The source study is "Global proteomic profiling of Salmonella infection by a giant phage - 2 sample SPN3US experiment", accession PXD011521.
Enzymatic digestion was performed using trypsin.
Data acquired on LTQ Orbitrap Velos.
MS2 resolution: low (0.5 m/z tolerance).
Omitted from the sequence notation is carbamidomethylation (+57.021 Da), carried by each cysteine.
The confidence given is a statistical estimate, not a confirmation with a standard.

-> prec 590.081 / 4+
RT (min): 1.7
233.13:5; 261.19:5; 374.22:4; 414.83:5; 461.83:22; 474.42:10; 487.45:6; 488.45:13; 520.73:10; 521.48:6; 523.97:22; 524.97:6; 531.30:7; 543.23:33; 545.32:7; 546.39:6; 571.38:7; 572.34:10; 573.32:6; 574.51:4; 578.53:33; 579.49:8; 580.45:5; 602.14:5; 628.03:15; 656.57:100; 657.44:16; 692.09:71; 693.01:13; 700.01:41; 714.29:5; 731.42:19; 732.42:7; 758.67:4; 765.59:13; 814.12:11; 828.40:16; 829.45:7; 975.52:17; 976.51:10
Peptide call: FILLDEPFAGVDPISVIDIKR - 99%
Elemental formula: C111H177N25O31
Calculated monoisotopic mass: 2356.3042 Da
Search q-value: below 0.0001
Measured neutral mass: 2356.295 Da
Residues whose order the peaks leave open: F1-I2, D5-E6, P13-I17, D18-R21
Peak assignments:
656.57	y(12)^2
692.09	y(13)^2
700.01	y(19)^3
578.53	y(10)^2
543.23	y(15)^3 or b(10)-H2O^2
461.83	y(13)^3
523.97	b(9)^2
731.42	b(6)
975.52	b(8)
828.40	b(7)
628.03	y(11)^2
488.45	b(8)^2
765.59	y(14)^2
814.12	y(15)^2
520.73	y(9)^2
976.51	b(8) iso1
732.42	b(6) iso1
531.30	y(4)
829.45	b(7) iso1
487.45	b(4)
261.19	b(2)
233.13	a(2)
374.22	b(3)